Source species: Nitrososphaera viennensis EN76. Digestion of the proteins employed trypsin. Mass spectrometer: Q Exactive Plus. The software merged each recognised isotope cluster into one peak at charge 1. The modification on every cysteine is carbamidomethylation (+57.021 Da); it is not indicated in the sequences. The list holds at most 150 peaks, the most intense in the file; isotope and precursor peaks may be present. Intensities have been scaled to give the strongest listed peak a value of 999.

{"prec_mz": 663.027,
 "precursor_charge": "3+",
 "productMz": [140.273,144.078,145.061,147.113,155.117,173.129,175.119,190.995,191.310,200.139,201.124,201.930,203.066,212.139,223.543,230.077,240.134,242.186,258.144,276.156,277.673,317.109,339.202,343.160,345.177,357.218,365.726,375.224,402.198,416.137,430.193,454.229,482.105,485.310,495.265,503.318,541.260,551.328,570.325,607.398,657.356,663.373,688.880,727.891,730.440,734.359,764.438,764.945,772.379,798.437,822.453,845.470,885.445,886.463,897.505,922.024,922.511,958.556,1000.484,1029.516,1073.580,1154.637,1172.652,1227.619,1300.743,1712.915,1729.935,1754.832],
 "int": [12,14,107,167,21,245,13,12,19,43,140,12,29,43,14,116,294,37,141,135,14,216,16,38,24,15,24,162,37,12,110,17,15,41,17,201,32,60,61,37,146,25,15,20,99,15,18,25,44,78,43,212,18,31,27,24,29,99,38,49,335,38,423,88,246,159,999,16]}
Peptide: GSISDNLKVDIDNIKVEK (very high)
Modifications: none; Chemical formula: C85H147N23O31; Backbone bonds with an ion: 14 of 17; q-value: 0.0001; Organism: Nitrososphaera viennensis; Stretches of unproven order: G1-S2, N6-L7, N13-I14
Labelled peaks:
1729.94 → y15
1172.65 → y10
1073.58 → y9
240.13 → b3-18
1300.74 → y11
173.13 → internal SI-28
317.11 → internal SDN
845.47 → y7
503.32 → y4
147.11 → y1
375.22 → y3
1712.92 → y15-17
657.36 → p-17^3
258.14 → b3
201.12 → internal SI
276.16 → y2
230.08 → internal DN
430.19 → internal ISDN
145.06 → b2
958.56 → y8
730.44 → y6
1029.52 → b10
485.31 → y4-18
343.16 → internal DNL
1154.64 → y10-18
242.19 → internal LK
203.07 → internal SD
764.95 → y13^2+i
345.18 → b4
365.73 → y6^2
764.44 → y13^2
357.22 → y3-18